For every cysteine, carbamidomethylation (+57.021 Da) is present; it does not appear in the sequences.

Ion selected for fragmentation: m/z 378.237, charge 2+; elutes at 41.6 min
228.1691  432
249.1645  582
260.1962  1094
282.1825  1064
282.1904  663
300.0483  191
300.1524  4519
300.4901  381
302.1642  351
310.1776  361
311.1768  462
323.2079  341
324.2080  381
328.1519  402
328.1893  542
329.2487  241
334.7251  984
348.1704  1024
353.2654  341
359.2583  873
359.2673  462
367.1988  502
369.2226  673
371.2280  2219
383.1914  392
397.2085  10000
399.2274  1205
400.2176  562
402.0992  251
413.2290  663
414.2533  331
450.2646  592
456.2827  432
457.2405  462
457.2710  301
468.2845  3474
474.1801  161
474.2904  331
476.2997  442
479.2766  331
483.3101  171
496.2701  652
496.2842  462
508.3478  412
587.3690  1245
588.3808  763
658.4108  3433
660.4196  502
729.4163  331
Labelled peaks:
260.1962,y2 +LK
359.2673,y3 +V
474.2904,y4 +D
587.3690,y5 +I
658.4108,y6 +A
282.1825,b3 +PAI
397.2085,b4 +D
496.2701,b5 +V
456.2827,y4-H2O
457.2710,y4-NH3
300.1524,internal-AID
Shortlist:
* PAIDVLK	95%
Mods: none; Formula: C35H62N8O10; Calculated monoisotopic mass: 754.4589 Da; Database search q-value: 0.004; Protein: Transcription termination factor Rho (rho, A0A0H3CG88); Organism: Caulobacter vibrioides

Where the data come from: The sample derives from Caulobacter vibrioides NA1000. Conditions of this sample: strain: NA1000; material: whole cells. Peptides were produced with trypsin as the protease. MS used: timsTOF Pro.